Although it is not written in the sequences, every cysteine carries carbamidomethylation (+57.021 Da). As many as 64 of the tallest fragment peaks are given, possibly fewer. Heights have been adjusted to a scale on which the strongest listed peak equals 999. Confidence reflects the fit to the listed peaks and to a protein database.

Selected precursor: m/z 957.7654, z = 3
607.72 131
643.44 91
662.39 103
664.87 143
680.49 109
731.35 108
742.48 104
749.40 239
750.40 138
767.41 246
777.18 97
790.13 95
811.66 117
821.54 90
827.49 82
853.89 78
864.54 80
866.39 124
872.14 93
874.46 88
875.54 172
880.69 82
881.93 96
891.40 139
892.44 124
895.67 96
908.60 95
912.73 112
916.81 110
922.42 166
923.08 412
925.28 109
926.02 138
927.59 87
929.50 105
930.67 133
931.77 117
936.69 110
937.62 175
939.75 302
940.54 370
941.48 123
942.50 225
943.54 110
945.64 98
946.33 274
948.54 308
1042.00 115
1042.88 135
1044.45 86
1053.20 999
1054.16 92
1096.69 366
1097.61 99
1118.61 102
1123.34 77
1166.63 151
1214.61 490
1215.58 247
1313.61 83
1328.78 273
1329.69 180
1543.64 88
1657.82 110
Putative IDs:
1. QTTDSFSPGTGSM(+15.99)MVNPYPDFFTSLK (60%)
2. QTTDSFSPGTGSMM(+15.99)VNPYPDFFTSLK (25%)
Positional isomers that this scan does not fully resolve.
Precursor neutral mass: 2870.274 Da
Ions assigned under the best match:
1053.20: y19(2+)
1214.61: y10
1096.69: y20(2+)
1328.78: y11
1215.58: y10 M+1
767.41: b7
749.40: b7-18
1329.69: y11 M+1
937.62: y8-17
1166.63: b12
664.87: y11(2+)
1657.82: b16
680.49: b6
742.48: y6
662.39: b6-18
1543.64: b15
1313.61: b13
864.54: b8
853.89: y14(2+)

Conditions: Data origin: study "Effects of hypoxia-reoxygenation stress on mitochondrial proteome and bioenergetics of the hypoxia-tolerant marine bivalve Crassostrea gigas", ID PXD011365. The sample was prepared from Magallana gigas. Experimental condition: material: gill mitochondria; extract: phosphoprotein-enriched mitochondrial proteins. Peptides were produced with trypsin as the protease. Fragment tolerance: 0.5 m/z.